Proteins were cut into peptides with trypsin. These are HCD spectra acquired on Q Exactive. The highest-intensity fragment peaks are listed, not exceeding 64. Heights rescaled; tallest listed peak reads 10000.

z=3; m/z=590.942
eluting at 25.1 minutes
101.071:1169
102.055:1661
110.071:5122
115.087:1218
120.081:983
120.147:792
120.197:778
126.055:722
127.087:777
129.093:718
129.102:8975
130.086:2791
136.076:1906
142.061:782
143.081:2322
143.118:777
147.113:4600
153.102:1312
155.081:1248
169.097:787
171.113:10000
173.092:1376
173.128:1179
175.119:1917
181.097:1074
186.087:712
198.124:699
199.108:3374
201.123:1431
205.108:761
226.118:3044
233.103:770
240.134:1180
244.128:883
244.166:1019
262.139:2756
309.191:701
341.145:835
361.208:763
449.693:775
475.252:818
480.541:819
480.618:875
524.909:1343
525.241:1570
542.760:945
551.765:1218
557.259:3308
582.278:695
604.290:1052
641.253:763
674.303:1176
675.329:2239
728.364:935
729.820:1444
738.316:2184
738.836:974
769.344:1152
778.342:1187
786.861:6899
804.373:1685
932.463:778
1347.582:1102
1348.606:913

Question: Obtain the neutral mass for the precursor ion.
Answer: First m/z − 1.00728, then × 3: 1769.804 Da.

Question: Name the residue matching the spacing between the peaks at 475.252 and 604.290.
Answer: It works out to 129.038, which fits glutamate (E) (residue mass 129.043).

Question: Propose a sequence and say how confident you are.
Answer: TPPQDNADKEAENVDK
How sure: secure

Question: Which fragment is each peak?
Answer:
101.071 → imm. Q
102.055 → imm. E
129.102 → y1-H2O
130.086 → y1-NH3
147.113 → y1
171.113 → a2
181.097 → b2-H2O
186.087 → int(NA)
198.124 → int(PQ-CO)
199.108 → b2
226.118 → int(PQ)
244.128 → y2-H2O
262.139 → y2
341.145 → int(PQD)
361.208 → y3
475.252 → y4
524.909 → y14+++
525.241 → y14+++ iso1
557.259 → y15+++
604.290 → y5
641.253 → int(PQDNAD)
674.303 → y12++
675.329 → y6
729.820 → y13-NH3++
778.342 → y14-NH3++
786.861 → y14++
804.373 → y7
932.463 → y8